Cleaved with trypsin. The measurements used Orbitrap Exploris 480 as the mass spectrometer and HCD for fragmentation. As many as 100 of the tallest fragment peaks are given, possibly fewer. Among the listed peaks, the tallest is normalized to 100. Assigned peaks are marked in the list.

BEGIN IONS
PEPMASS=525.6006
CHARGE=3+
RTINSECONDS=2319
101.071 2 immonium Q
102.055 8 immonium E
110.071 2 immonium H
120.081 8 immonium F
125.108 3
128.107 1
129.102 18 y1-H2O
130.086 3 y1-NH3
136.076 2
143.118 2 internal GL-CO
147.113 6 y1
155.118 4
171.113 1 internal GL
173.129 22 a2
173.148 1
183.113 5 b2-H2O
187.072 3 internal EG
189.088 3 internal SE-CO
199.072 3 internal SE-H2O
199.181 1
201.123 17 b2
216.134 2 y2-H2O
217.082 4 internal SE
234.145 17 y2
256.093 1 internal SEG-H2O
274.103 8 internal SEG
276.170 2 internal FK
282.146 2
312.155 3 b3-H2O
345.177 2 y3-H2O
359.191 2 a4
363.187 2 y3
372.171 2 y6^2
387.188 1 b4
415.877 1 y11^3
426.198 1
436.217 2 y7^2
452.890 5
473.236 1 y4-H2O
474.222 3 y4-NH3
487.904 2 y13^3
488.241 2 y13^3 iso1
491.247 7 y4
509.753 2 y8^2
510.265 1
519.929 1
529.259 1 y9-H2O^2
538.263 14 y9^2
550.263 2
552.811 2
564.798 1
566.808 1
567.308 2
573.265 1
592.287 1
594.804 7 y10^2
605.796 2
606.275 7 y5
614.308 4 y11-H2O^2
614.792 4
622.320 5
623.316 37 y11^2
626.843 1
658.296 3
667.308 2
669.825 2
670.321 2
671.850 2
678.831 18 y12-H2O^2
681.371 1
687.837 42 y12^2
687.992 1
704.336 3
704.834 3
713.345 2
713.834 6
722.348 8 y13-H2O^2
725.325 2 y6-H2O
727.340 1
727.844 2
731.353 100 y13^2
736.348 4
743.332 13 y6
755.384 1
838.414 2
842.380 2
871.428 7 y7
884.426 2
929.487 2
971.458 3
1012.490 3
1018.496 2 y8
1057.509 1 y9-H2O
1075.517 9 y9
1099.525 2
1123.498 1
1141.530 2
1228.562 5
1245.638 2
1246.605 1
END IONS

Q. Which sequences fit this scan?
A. LSEGLGFKHDQESK
Confidence in the match: 0.99